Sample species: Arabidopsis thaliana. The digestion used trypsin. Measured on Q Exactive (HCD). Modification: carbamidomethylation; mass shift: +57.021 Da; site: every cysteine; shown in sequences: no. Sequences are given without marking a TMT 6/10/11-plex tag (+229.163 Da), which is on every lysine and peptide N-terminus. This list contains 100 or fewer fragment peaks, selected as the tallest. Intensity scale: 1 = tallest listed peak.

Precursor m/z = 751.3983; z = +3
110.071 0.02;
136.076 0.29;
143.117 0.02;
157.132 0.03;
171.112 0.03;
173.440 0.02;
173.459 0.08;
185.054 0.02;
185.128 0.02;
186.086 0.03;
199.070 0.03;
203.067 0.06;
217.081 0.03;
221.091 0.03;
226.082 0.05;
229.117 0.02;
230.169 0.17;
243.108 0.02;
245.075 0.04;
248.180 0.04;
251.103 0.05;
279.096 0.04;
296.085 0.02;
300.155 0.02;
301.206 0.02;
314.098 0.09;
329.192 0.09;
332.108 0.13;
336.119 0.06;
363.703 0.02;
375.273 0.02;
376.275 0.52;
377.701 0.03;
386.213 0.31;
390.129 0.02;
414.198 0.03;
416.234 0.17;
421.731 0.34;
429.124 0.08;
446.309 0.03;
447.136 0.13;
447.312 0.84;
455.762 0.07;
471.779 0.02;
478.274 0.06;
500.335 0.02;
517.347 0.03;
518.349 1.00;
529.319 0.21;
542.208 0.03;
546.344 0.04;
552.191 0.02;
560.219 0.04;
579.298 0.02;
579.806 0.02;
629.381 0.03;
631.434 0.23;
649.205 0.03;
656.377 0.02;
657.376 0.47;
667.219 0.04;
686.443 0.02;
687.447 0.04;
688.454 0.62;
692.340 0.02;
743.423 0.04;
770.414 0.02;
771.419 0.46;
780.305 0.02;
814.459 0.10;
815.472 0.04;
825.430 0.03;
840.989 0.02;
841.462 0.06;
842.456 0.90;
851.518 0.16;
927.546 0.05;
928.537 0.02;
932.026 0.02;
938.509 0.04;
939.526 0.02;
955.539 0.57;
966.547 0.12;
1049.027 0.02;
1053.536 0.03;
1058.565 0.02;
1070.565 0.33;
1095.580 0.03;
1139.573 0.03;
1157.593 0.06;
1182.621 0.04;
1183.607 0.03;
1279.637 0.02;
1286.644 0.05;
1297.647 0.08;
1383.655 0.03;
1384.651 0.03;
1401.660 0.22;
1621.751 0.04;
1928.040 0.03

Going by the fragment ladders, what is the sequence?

Taking the precursor at m/z 751.3983 with its charge of 3+, we get a neutral mass of 2251.173 Da.

y ladder, starting at 19.018 for water plus a proton, read from the C-terminus:
y1 376.275: +357.257 = K(+229.16)
y2 447.312: +71.037 = A
y3 518.349: +71.037 = A
y4 631.434: +113.085 = L/I
y5 688.454: +57.020 = G
y6 851.518: +163.064 = Y
y7 966.547: +115.029 = D
y8 1095.580: +129.033 = E
y9 1182.621: +87.041 = S
y10 1297.647: +115.026 = D
How far from the last y ion to MH+? 954.53 = a stretch that the mass alone does not identify

b series read N-terminus first; origin at a proton (1.007):
b1 301.206: +300.199 = A with the terminal +229.16
b2 416.234: +115.028 = D
b3 529.319: +113.085 = L/I
b4 657.376: +128.057 = Q
b5 771.419: +114.043 = N
b6 842.456: +71.037 = A
b7 955.539: +113.083 = L/I
b8 1070.565: +115.026 = D
b9 1157.593: +87.028 = S
b10 1286.644: +129.051 = E
b11 1401.660: +115.016 = D
b13 1621.751: +220.091 = maybe G + Y; order not shown

Spectrum assigned to ADLQNAIDSEDYGLAAK (calc. 2251.174 Da). These steps cannot tell L from I.

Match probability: 99%
Matched peaks: {"y3+": 518.349, "b6+": 842.456, "y2+": 447.312, "y5+": 688.454, "b7+": 955.539, "y1+": 376.275, "b4+": 657.376, "b5+": 771.419, "b8+": 1070.565, "imm(Y)": 136.076, "y4+": 631.434, "b11+": 1401.660, "b3+": 529.319, "tag ion": 230.169, "b2+": 416.234, "y6+": 851.518, "DSED internal": 447.136, "DSE internal": 332.108, "y7+": 966.547, "a6+": 814.459, "DSE-H2O internal": 314.098, "y10+": 1297.647, "b9+": 1157.593, "DS internal": 203.067, "DYG internal": 336.119, "DY-CO internal": 251.103, "b10+": 1286.644, "a7+": 927.546, "b13+": 1621.751, "y9+": 1182.621, "a5+": 743.423, "DY internal": 279.096, "b7-NH3+": 938.509, "ED internal": 245.075, "SE internal": 217.081, "GL internal": 171.112, "y8+": 1095.580, "NA internal": 186.086, "b6-NH3+": 825.430, "AI-CO internal": 157.132, "b11-NH3+": 1384.651, "b11-H2O+": 1383.655, "a4+": 629.381, "SE-H2O internal": 199.070, "b8-NH3+": 1053.536, "NAID internal": 414.198, "YG internal": 221.091, "DL internal": 229.117, "b1+": 301.206, "y3-H2O+": 500.335, "AID internal": 300.155, "DS-H2O internal": 185.054, "GL-CO internal": 143.117, "QN internal": 243.108, "AI internal": 185.128, "y10-H2O+": 1279.637}